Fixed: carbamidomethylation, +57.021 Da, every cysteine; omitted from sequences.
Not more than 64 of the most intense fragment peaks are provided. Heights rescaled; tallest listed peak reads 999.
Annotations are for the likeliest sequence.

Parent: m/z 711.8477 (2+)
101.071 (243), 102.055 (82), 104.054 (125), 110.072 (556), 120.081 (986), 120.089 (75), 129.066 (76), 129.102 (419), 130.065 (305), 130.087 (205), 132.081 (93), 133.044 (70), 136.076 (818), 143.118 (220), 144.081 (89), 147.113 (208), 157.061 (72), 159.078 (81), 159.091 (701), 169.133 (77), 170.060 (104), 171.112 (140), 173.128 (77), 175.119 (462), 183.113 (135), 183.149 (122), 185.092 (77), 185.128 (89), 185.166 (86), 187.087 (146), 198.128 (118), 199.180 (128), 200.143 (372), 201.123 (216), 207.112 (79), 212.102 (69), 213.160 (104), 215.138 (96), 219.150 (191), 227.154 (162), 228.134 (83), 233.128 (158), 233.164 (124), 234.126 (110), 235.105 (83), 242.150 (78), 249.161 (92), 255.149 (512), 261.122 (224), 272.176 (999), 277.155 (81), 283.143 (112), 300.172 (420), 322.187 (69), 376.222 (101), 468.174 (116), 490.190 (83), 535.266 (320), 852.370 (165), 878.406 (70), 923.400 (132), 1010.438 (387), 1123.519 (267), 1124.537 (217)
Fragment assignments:
- imm(M), 104.054
- imm(C(cam)), 133.044
- imm(W), 159.091
- y1, 175.119
- a2, 272.176
- b2, 300.172
- y4, 535.266
- y7, 852.370
- y8, 923.400
- y9, 1010.438
- y10, 1123.519
Possible identities:
  WLISAAMDCSIR [99%]
Precursor mass error: +0.9 ppm | Intensity explained: 30% | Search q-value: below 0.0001 | From protein: WD repeat-containing protein 36 (WDR36, Q8NI36) | Location: 580-591 | Protein's organism: Homo sapiens | Measured neutral mass: 1421.681 Da | Residues whose order the peaks leave open: W1-L2, A6-D8, C9-I11

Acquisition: Sample: Homo sapiens. Conditions of this sample: strain: MO3.13 oligodendroglial cell line; material: cells; treatment: untreated control; medium: DMEM high glucose with 10% FBS. The peptides come from proteins digested with trypsin. Instrument: Q Exactive; fragmentation: HCD.